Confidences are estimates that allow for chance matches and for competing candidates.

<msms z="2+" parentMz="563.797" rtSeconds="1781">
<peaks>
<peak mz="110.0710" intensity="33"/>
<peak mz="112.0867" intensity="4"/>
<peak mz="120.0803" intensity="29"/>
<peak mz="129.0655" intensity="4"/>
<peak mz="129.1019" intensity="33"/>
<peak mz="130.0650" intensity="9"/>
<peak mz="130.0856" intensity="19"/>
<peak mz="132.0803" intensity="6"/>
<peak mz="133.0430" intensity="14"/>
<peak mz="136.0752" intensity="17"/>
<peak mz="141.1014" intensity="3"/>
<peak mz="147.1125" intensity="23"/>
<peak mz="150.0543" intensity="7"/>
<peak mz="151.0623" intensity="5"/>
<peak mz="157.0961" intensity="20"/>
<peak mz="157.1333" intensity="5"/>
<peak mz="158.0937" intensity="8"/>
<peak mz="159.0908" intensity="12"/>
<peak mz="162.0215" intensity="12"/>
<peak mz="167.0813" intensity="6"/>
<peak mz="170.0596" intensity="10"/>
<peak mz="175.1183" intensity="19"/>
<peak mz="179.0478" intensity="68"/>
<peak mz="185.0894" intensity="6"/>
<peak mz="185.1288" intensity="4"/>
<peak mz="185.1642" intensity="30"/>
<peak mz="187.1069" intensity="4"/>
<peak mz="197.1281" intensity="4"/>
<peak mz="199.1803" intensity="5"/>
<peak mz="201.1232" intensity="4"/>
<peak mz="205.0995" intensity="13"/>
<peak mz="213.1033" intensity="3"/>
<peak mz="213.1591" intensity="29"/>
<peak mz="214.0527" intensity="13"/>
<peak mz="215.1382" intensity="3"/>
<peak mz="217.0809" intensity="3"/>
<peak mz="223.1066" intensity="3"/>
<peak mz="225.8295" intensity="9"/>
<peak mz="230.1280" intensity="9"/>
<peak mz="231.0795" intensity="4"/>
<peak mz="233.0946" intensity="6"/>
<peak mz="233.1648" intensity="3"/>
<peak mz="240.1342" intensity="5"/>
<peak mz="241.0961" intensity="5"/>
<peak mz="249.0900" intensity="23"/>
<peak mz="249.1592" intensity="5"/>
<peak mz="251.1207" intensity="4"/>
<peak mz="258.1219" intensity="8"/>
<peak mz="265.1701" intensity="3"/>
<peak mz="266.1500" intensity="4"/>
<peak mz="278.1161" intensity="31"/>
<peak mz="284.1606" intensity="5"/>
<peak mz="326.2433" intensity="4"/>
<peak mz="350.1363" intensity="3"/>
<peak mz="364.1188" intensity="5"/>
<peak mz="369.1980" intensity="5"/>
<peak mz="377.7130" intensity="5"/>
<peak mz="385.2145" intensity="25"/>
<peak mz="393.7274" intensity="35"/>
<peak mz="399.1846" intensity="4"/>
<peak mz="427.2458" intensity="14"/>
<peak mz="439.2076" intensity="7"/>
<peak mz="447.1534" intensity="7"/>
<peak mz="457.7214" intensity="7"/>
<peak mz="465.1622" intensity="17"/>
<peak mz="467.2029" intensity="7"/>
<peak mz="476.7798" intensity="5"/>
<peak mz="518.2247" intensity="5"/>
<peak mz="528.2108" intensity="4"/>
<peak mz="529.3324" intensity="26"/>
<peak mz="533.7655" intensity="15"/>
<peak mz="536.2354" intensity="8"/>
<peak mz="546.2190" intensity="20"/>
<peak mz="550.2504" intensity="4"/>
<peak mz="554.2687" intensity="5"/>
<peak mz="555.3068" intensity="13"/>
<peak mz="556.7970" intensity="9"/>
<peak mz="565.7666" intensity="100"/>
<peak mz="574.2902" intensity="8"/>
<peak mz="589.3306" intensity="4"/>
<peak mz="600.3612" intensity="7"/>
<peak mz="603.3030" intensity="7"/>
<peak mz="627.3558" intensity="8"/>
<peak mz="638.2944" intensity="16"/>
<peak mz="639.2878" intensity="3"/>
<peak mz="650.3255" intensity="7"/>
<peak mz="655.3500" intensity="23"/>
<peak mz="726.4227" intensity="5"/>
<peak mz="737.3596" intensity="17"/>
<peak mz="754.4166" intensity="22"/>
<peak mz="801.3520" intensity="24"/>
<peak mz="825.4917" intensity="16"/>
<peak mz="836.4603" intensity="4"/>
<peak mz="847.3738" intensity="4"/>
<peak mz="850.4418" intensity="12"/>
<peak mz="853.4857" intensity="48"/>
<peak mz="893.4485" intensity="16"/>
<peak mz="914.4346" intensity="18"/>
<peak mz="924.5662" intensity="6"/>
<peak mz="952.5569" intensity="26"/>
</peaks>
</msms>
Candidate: VLIYSQM(+15.99)TR (45%) / something unlisted (55%)
Measured neutral mass: 1125.579 Da
Annotation: R-17 immonium = 112.0867; Y immonium = 136.0752; y1-17 = 158.0937; y1 = 175.1183; a2 = 185.1642; b2 = 213.1591; b3 = 326.2433; y7^2 = 457.7214; y5-64 = 574.2902; y5 = 638.2944; y6-64 = 737.3596; y6 = 801.3520; y7-64 = 850.4418; y7 = 914.4346

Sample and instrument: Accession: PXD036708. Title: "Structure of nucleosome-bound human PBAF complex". In terms of species, the sample is from Homo sapiens. The digestion used trypsin. For these measurements the instrument was Q Exactive and fragmentation was done by HCD.